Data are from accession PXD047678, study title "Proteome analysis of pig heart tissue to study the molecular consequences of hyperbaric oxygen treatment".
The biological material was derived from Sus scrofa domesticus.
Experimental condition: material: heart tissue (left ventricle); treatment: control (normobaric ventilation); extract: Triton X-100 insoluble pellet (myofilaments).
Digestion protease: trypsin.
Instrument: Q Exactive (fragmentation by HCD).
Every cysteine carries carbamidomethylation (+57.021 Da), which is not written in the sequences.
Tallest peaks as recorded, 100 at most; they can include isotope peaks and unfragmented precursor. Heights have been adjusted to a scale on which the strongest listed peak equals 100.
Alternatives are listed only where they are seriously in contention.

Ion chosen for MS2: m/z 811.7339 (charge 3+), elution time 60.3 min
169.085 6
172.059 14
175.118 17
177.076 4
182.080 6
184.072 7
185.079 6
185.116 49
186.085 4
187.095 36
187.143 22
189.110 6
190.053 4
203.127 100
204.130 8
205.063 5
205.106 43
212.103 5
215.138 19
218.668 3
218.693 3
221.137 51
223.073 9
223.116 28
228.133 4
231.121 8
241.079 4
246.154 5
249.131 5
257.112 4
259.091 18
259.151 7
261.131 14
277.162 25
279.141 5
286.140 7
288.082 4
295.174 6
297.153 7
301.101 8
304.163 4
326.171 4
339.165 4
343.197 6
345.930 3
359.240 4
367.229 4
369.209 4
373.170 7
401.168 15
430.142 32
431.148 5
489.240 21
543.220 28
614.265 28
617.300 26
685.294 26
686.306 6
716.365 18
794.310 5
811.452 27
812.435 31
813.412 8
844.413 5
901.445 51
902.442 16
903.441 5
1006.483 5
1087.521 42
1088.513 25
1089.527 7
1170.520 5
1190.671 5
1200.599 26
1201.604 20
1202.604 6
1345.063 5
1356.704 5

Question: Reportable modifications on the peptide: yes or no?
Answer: Yes, the following: oxidation on M10.

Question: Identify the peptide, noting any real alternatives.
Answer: TLQSTAAEQM(ox)GVIWGQVQGQER (0.99)

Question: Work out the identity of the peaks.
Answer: 175.118 is y1, 187.143 is a2, 215.138 is b2, 304.163 is y2, 326.171 is b3-17, 343.197 is b3, 373.170 is int(TAAE), 489.240 is y4, 617.300 is y5, 716.365 is y6, 844.413 is y7, 901.445 is y8, 902.442 is y8 13C, 903.441 is y8 13C2, 1087.521 is y9, 1200.599 is y10, 1201.604 is y10 13C, 1202.604 is y10 13C2, 1356.704 is y12